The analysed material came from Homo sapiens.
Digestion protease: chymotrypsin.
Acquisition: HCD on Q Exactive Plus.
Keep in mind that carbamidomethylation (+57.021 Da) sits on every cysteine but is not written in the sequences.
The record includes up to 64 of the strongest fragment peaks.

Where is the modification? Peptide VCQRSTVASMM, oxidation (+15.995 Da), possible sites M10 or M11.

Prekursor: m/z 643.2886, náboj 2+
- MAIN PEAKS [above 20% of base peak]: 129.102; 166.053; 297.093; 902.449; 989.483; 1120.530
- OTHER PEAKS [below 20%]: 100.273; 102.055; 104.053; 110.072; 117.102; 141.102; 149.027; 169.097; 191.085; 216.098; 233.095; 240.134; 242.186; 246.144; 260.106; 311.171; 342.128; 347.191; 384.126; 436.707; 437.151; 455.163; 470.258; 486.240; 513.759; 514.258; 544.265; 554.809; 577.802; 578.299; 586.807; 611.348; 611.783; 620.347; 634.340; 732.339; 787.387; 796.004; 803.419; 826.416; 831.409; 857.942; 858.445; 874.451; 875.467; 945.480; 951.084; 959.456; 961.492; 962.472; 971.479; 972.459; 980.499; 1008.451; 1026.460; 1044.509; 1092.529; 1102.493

Result: site M11, VCQRSTVASMM[+15.9949]. M11, not M10, is consistent with y1 at 166.053 and b10 at 1120.530.

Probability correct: 0.99
Marked peaks: {"166.053": "y1", "297.093": "y2", "384.126": "y3", "455.163": "y4", "1026.460": "y9", "260.106": "b2", "544.265": "b4", "732.339": "b6", "831.409": "b7", "902.449": "b8", "989.483": "b9", "1120.530": "b10", "102.055": "y1-CH4SO", "233.095": "y2-CH4SO", "437.151": "y4-H2O", "962.472": "y9-CH4SO", "1008.451": "y9-H2O", "971.479": "b9-H2O", "972.459": "b9-NH3", "486.240": "b9-H2O²⁺", "803.419": "a7", "874.451": "a8", "961.492": "a9", "1092.529": "a10", "104.053": "imm M"}